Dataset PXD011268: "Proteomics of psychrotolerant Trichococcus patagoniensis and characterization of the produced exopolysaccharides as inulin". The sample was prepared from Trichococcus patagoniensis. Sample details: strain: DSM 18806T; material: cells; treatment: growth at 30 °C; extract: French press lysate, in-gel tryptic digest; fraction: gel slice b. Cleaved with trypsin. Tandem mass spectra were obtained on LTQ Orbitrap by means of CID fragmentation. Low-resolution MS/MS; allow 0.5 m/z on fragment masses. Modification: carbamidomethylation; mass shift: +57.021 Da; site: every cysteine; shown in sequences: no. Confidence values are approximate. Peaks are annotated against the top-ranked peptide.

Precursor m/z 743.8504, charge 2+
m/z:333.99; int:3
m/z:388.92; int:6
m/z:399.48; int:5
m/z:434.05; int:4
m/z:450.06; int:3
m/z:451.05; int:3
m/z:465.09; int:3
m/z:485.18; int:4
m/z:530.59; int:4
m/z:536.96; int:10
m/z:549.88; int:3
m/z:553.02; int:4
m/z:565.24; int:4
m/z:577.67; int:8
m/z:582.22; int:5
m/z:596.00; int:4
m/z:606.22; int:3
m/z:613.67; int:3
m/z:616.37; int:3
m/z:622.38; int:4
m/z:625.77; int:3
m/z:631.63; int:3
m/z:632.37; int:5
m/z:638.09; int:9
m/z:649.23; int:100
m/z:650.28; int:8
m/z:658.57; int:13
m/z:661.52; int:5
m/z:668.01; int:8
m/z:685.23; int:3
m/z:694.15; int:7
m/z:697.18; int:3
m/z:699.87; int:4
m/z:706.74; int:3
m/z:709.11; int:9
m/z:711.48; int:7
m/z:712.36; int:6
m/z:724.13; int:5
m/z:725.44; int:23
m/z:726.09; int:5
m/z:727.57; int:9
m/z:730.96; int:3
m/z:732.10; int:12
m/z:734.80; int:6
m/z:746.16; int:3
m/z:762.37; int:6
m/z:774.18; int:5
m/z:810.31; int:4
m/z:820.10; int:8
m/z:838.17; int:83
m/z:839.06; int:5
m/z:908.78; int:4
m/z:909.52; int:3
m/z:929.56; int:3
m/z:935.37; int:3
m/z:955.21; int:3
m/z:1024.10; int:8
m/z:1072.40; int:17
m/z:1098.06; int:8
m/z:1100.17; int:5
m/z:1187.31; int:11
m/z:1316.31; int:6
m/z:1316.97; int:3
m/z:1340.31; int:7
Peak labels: 388.92 (y3); 536.96 (y8(2+)); 649.23 (y5); 650.28 (y5+i); 658.57 (y10(2+)); 820.10 (b7-H2O); 838.17 (b7); 839.06 (b7+i); 935.37 (b8); 1072.40 (y8); 1187.31 (y9); 1316.31 (y10); 1340.31 (b11)
Potential peptides:
- VAEDYM[Oxidation]IPYNQK (confidence 0.99)
PTMs: oxidation on M6
Calculated mass: 1485.6810 Da
From protein: UDP-galactopyranose mutase (C8U37_10244, A0A2T5IQ39)
Location: 144-155
Organism: Trichococcus patagoniensis
Residues whose order the peaks leave open: V1-A2, Y5-I7, N10-Q11